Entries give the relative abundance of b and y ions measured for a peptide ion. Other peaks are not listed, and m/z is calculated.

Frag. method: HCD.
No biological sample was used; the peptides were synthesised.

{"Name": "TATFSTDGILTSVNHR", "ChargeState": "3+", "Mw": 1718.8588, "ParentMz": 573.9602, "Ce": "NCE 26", "peaks": [[173.092,38,"b(2)"],[175.119,2,"y(1)"],[274.140,10,"b(3)"],[306.664,2,"y(5)++"],[312.178,2,"y(2)"],[357.188,6,"y(6)++"],[413.730,8,"y(7)++"],[426.221,7,"y(3)"],[498.783,6,"y(9)++"],[525.289,5,"y(4)"],[556.296,5,"y(10)++"],[606.820,15,"y(11)++"],[612.321,15,"y(5)"],[650.336,69,"y(12)++"],[713.369,27,"y(6)"],[723.870,50,"y(13)++"],[774.394,100,"y(14)++"],[781.336,1,"b(8)"],[809.913,8,"y(15)++"],[826.453,21,"y(7)"],[894.420,1,"b(9)"],[939.537,1,"y(8)"],[996.559,5,"y(9)"],[1111.585,2,"y(10)"],[1299.665,2,"y(12)"]]}

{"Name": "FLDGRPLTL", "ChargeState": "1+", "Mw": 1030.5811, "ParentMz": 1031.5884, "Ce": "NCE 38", "peaks": [[261.160,18,"b(2)"],[346.234,3,"y(3)"],[376.187,12,"b(3)"],[433.208,3,"b(4)"],[443.286,21,"y(4)"],[589.309,44,"b(5)"],[599.388,2,"y(5)"],[656.409,100,"y(6)"],[771.436,15,"y(7)"],[799.446,3,"b(7)"],[900.494,5,"b(8)"]]}

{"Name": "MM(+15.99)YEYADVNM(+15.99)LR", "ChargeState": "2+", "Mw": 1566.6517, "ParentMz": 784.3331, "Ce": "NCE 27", "peaks": [[175.119,6,"y(1)"],[279.083,79,"b(2)"],[288.203,5,"y(2)"],[435.238,3,"y(3)"],[442.146,37,"b(3)"],[499.242,1,"y(8)++"],[549.281,21,"y(4)"],[571.189,27,"b(4)"],[645.295,3,"y(10)++"],[648.350,23,"y(5)"],[718.813,5,"y(11)++"],[734.252,5,"b(5)"],[763.377,42,"y(6)"],[805.290,3,"b(6)"],[834.414,67,"y(7)"],[920.316,1,"b(7)"],[997.477,82,"y(8)"],[1126.520,43,"y(9)"],[1289.583,100,"y(10)"]]}

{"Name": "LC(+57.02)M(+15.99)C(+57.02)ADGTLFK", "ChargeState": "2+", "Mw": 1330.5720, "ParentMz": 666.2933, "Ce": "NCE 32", "peaks": [[147.113,40,"y(1)"],[274.122,79,"b(2)"],[294.181,70,"y(2)"],[407.265,25,"y(3)"],[421.157,11,"b(3)"],[456.218,4,"y(8)++"],[508.313,10,"y(4)"],[529.736,15,"y(9)++"],[565.334,67,"y(5)"],[581.188,3,"b(4)"],[609.751,69,"y(10)++"],[652.225,6,"b(5)"],[680.361,48,"y(6)"],[751.398,57,"y(7)"],[767.252,3,"b(6)"],[911.429,100,"y(8)"],[925.321,5,"b(8)"],[1038.405,2,"b(9)"],[1058.464,63,"y(9)"],[1218.495,7,"y(10)"]]}

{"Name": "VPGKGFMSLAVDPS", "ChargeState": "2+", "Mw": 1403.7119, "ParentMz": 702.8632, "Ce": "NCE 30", "peaks": [[106.050,1,"y(1)"],[197.128,3,"b(2)"],[203.103,100,"y(2)"],[318.130,26,"y(3)"],[382.245,4,"b(4)"],[459.249,2,"b(9)++"],[494.768,4,"b(10)++"],[586.335,3,"b(6)"],[601.816,5,"b(12)++"],[653.329,2,"y(13)++"],[717.375,5,"b(7)"],[804.407,4,"b(8)"],[917.491,7,"b(9)"],[988.528,13,"b(10)"],[1087.597,11,"b(11)"],[1202.624,27,"b(12)"]]}

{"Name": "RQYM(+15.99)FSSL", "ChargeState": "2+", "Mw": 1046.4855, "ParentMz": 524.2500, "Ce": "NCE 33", "peaks": [[132.102,41,"y(1)"],[219.134,57,"y(2)"],[285.167,12,"b(2)"],[298.136,29,"b(4)++"],[306.166,3,"y(3)"],[415.187,9,"b(6)++"],[448.230,53,"b(3)"],[595.266,100,"b(4)"],[742.334,47,"b(5)"],[829.366,34,"b(6)"],[916.398,27,"b(7)"]]}

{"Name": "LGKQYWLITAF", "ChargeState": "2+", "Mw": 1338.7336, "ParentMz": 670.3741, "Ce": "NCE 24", "peaks": [[166.086,30,"y(1)"],[171.113,10,"b(2)"],[237.123,51,"y(2)"],[338.171,54,"y(3)"],[445.250,18,"b(7)++"],[451.255,20,"y(4)"],[552.316,36,"b(9)++"],[564.339,14,"y(5)"],[587.835,32,"b(10)++"],[590.330,21,"b(5)"],[776.409,42,"b(6)"],[889.493,54,"b(7)"],[1002.577,100,"b(8)"],[1103.625,29,"b(9)"],[1174.662,16,"b(10)"]]}

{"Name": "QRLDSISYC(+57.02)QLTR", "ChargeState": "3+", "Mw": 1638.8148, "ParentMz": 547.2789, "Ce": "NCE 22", "peaks": [[175.119,13,"y(1)"],[259.158,3,"y(4)++"],[276.167,33,"y(2)"],[285.167,1,"b(2)"],[300.659,7,"b(5)++"],[339.174,37,"y(5)++"],[357.201,13,"b(6)++"],[389.251,29,"y(3)"],[400.717,38,"b(7)++"],[420.705,58,"y(6)++"],[464.221,53,"y(7)++"],[482.248,7,"b(8)++"],[513.278,7,"b(4)"],[517.309,59,"y(4)"],[520.763,3,"y(8)++"],[562.264,11,"b(9)++"],[600.310,58,"b(5)"],[626.293,11,"b(10)++"],[677.340,100,"y(5)"],[678.335,26,"y(11)++"],[682.835,8,"b(11)++"],[713.394,60,"b(6)"],[733.359,3,"b(12)++"],[800.426,41,"b(7)"],[840.403,46,"y(6)"],[927.435,55,"y(7)"],[963.489,17,"b(8)"],[1123.520,2,"b(9)"]]}